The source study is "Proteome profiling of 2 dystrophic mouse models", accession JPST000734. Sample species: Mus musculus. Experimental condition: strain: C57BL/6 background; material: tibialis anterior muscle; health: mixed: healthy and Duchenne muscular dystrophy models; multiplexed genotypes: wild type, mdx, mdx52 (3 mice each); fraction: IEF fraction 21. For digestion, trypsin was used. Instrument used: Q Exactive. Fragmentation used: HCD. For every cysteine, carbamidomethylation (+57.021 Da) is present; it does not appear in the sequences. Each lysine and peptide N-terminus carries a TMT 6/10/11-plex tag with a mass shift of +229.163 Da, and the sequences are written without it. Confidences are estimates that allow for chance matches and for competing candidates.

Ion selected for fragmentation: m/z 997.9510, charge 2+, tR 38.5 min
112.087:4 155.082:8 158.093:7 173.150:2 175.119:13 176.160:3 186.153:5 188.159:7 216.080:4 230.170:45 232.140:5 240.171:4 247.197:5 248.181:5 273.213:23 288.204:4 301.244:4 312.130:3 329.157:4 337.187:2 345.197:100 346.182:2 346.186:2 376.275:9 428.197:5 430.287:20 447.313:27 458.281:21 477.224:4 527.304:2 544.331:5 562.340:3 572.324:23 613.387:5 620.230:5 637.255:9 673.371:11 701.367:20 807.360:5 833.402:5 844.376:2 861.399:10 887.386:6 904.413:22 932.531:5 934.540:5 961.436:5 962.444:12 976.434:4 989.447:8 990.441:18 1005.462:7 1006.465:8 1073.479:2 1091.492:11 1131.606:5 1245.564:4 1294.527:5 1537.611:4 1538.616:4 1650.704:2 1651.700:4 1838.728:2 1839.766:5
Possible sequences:
#1 DINECETPGICMNGR, near certain
PTMs: only the fixed ones | Elemental formula: C76[13C]4H132N23[15N]O29S3 | Theoretical neutral mass: 1993.8859 Da | Intensity explained: 74% | Bond coverage: 14 of 14 | Species: Mus musculus | Residues whose order the peaks leave open: none
Ions assigned:
112.087 4 immonium R-NH3
155.082 8 internal PG
158.093 7 y1-NH3
173.150 2 unknown
175.119 13 y1
176.160 3 unknown
186.153 5 unknown
188.159 7 unknown
216.080 4 unknown
230.170 45 intact tag
232.140 5 y2
240.171 4 unknown
247.197 5 unknown
248.181 5 unknown
273.213 23 unknown
288.204 4 unknown
301.244 4 unknown
312.130 3 unknown
329.157 4 y3-NH3
337.187 2 unknown
345.197 100 b1
346.182 2 y3
346.186 2 unknown
376.275 9 unknown
428.197 5 internal PGIC
430.287 20 a2
447.313 27 unknown
458.281 21 b2
477.224 4 y4
527.304 2 unknown
544.331 5 a3
562.340 3 unknown
572.324 23 b3
613.387 5 unknown
620.230 5 y5-NH3
637.255 9 y5
673.371 11 a4
701.367 20 b4
807.360 5 y7
833.402 5 a5
844.376 2 b5-NH3
861.399 10 b5
887.386 6 y8-NH3
904.413 22 y8
932.531 5 unknown
934.540 5 unknown
961.436 5 unknown
962.444 12 a6
976.434 4 unknown
989.447 8 unknown
990.441 18 b6
1005.462 7 y9
1006.465 8 y9 isotope
1073.479 2 b7-H2O
1091.492 11 b7
1131.606 5 unknown
1245.564 4 b9
1294.527 5 y11
1537.611 4 y13
1538.616 4 y13 isotope
1650.704 2 y14
1651.700 4 y14 isotope
1838.728 2 unknown
1839.766 5 unknown